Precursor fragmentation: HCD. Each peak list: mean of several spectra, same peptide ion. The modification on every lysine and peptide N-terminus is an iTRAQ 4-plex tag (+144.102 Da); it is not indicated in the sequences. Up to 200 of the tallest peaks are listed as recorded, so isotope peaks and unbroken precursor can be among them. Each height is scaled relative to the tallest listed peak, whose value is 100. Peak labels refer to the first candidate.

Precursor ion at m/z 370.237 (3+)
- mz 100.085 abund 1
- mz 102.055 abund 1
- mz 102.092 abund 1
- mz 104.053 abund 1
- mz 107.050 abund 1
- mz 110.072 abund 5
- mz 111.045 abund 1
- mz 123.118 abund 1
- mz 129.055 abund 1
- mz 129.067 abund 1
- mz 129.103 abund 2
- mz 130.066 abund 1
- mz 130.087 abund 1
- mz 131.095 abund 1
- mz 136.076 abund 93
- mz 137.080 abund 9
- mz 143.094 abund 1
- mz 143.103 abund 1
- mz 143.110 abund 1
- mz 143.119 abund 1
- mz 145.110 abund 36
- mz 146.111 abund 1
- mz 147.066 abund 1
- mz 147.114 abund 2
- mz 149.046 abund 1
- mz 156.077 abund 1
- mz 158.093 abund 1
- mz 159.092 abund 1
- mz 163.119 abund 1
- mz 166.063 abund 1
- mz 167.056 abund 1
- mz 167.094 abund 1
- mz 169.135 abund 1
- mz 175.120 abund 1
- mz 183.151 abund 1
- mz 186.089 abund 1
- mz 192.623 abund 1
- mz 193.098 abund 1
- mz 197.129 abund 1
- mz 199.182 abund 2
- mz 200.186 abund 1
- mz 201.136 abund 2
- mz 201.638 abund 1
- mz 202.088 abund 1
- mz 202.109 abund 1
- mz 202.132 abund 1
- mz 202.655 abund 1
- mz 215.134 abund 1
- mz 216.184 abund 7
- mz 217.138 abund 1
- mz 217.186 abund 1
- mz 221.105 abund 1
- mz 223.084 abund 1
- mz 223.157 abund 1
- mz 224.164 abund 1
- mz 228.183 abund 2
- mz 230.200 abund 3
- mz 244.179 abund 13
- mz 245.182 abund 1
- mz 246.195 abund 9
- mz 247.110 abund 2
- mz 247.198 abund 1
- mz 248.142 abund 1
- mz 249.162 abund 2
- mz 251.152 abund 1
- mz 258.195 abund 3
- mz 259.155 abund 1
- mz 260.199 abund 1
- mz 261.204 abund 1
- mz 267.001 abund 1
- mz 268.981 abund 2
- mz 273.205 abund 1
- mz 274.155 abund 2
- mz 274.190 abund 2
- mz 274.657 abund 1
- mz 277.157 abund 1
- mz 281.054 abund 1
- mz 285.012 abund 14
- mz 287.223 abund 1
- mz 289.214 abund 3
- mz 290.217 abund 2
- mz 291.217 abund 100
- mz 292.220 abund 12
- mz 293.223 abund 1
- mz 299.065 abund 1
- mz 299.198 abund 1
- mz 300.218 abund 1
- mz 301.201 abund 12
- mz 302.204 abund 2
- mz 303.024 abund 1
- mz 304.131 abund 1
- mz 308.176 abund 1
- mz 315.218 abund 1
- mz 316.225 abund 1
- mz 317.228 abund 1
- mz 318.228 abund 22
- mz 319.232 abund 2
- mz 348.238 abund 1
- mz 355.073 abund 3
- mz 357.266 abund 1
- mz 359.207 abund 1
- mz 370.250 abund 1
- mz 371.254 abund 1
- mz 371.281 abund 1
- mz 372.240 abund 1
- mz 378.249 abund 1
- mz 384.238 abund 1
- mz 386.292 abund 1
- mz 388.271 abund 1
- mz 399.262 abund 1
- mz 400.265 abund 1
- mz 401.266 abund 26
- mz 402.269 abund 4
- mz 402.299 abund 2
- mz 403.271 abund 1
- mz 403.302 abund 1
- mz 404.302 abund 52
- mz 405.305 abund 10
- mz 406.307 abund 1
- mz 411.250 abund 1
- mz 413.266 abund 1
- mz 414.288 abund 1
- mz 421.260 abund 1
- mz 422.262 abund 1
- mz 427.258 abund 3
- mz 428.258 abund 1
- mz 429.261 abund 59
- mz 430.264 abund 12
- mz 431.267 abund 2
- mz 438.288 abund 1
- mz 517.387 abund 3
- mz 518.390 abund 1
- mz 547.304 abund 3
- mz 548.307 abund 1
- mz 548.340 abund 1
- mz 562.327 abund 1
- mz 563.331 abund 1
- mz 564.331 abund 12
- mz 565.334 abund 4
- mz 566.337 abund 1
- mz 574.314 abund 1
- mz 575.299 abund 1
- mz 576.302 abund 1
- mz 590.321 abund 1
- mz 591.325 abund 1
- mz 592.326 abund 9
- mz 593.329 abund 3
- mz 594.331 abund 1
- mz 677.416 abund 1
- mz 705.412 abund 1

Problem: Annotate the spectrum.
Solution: y1 = 291.217, y2 = 404.302, y2++ = 202.655, y3 = 517.387, b1 = 244.179, b2 = 301.201, b3 = 429.261, b4 = 592.326, b5 = 705.412, y1-NH3 = 274.190, y2-H2O = 386.292, b3-H2O = 411.250, b4-H2O = 574.314, b4-NH3 = 575.299, a1 = 216.184, a2 = 273.205, a3 = 401.266, a4 = 564.331, a5 = 677.416, internal GQ-CO = 158.093, internal GQ = 186.089, internal YL-CO = 249.162, internal YL = 277.157, Y immonium = 136.076, tag ion = 145.110, Y immonium isotope = 137.080, tag ion isotope = 146.111, a1 isotope = 217.186, b1 isotope = 245.182, y1 isotope = 292.220, y1 2nd isotope = 293.223, b2 isotope = 302.204, a3 isotope = 402.269, a3 2nd isotope = 403.271, y2 isotope = 405.305, y2 2nd isotope = 406.307, b3 isotope = 430.264, b3 2nd isotope = 431.267, y3 isotope = 518.390, a4 isotope = 565.334, a4 2nd isotope = 566.337, b4-NH3 isotope = 576.302, b4 isotope = 593.329, b4 2nd isotope = 594.331

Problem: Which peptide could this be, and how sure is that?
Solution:
1. VGQYLIK - 0.99

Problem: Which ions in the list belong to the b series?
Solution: b1, b2, b3, b4 and b5.